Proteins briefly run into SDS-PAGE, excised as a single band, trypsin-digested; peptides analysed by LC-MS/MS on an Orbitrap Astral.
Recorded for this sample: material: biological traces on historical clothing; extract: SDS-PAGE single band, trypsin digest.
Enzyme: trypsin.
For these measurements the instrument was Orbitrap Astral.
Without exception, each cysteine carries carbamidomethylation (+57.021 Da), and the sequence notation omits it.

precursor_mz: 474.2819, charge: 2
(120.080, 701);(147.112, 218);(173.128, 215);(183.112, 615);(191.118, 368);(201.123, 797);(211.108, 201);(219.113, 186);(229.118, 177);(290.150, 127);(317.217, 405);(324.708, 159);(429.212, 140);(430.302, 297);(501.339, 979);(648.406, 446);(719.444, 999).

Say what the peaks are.
120.080: immonium F
147.112: y(1)
191.118: AF-CO internal
201.123: a(2)
211.108: b(2)-H2O
219.113: AF internal
229.118: b(2)
290.150: AFA internal
317.217: y(3)
324.708: y(6) 2+
429.212: b(4)-H2O
430.302: y(4)
501.339: y(5)
648.406: y(6)
719.444: y(7)

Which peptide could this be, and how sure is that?
EVAFALGLK
Est. probability: 0.99
Other candidates: n/a

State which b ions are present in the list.
b2.

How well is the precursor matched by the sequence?
Since the calculated m/z is 474.2817, the error works out to +0.5 ppm.